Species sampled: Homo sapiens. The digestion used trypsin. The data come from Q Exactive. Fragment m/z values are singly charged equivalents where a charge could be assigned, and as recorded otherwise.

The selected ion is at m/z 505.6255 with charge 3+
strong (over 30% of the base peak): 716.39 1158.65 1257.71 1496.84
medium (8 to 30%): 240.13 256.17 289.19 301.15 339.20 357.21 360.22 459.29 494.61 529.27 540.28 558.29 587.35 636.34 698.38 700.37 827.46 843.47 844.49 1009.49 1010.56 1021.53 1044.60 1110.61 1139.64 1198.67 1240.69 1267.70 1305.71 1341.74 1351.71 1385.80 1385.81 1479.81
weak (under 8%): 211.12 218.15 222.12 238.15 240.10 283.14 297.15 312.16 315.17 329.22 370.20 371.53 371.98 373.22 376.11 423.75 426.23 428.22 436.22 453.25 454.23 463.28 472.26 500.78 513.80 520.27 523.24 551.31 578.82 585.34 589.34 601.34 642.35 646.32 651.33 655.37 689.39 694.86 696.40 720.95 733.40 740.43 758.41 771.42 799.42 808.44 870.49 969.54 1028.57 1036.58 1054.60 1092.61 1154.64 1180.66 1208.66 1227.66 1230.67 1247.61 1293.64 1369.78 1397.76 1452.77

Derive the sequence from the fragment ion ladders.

The precursor, m/z 505.6255 with charge state 3+, has neutral mass 1513.855 Da.

y series, read from the C-terminus, beginning at water plus a proton (19.018):
y2 218.15: +199.13 = a gap, perhaps A + K
y3 289.19: +71.04 = A
y4 360.22: +71.03 = A
y5 459.29: +99.07 = V
y6 587.35: +128.06 = Q
y7 716.39: +129.04 = E
y8 844.49: +128.10 = K
y10 1044.60: +200.11 = a gap, perhaps L/I + S, or T + V
y11 1158.65: +114.05 = N
y12 1257.71: +99.06 = V
y13 1385.81: +128.10 = K
From: last y ion; to: whole peptide (MH+); difference: 129.05 = E

Beginning at a proton (1.007), read the b ions from the N-terminus:
b? 357.21: +356.20 = a gap, left open
b? 558.29: +201.08 = a gap, perhaps N + S

From b 558.29, y 1044.60 and the neutral mass: 87.02 = S
From b 558.29, y 844.49 and the neutral mass: 113.09 = L/I

From these steps alone: EKVNSLKEQVAA[199.13]. Read L as L or I.

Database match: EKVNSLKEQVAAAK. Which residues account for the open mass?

Gap 199.13 -> AK (199.132)
Calculated mass 1513.846 Da; observed 1513.855 Da.

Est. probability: 0.99
Assigned peaks: y12 (1257.71); y11 (1158.65); y7 (716.39); y8 (844.49); y6 (587.35); y4 (360.22); y5 (459.29); y10 (1044.60); y12-NH3 (1240.69); b2-H2O (240.13); b5-H2O (540.28); y8-NH3 (827.46); y7-H2O (698.38); b3-H2O (339.20); y3 (289.19); b3 (357.21); y13 (1385.81); b13-NH3 (1351.71); internal-VNS (301.15); b5 (558.29); b4-H2O (453.25); internal-VNS-H2O (283.14); b11-H2O (1208.66); y10-H2O 2+ (513.80); a3 (329.22); b9-NH3 2+ (520.27); b4-NH3 (454.23); internal-QVAA (370.20); y2 (218.15)